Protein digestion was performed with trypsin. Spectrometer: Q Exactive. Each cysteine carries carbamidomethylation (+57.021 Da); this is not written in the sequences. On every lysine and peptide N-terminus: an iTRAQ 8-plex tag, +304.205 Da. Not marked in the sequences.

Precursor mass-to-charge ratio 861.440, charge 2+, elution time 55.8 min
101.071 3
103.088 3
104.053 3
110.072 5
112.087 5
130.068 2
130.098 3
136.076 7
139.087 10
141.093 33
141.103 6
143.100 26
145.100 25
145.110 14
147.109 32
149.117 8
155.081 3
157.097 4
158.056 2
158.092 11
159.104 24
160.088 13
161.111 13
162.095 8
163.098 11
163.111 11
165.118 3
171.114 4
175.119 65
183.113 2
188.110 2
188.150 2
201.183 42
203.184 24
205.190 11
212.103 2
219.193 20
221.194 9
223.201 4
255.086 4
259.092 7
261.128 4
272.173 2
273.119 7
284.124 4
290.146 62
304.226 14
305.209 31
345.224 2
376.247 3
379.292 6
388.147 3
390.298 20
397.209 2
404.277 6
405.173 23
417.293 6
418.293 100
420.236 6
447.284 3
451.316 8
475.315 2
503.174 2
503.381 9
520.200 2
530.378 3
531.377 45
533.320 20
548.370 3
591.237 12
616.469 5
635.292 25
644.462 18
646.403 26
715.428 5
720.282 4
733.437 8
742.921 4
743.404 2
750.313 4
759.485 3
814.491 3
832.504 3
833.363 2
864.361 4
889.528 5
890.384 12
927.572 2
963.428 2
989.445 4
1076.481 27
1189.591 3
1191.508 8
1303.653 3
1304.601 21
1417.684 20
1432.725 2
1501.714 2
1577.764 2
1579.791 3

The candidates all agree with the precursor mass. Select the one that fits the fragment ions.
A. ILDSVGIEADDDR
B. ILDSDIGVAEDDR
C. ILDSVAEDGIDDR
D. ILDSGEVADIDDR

A. b and y ions matched to peaks: 19 for A, 12 for B, 14 for C and 12 for D.

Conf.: high
Fragment assignments:
112.087  immonium R-NH3
157.097  internal-VG
158.092  y1-NH3
171.114  internal-GI
175.119  y1
273.119  y2-NH3
290.146  y2
388.147  y3-NH3
390.298  a1
405.173  y3
418.293  b1
503.174  y4-NH3
503.381  a2
520.200  y4
531.377  b2
591.237  y5
646.403  b3
715.428  b4-H2O
720.282  y6
733.437  b4
814.491  b5-H2O
832.504  b5
833.363  y7
889.528  b6
890.384  y8
989.445  y9
1076.481  y10
1191.508  y11
1304.601  y12
1432.725  b11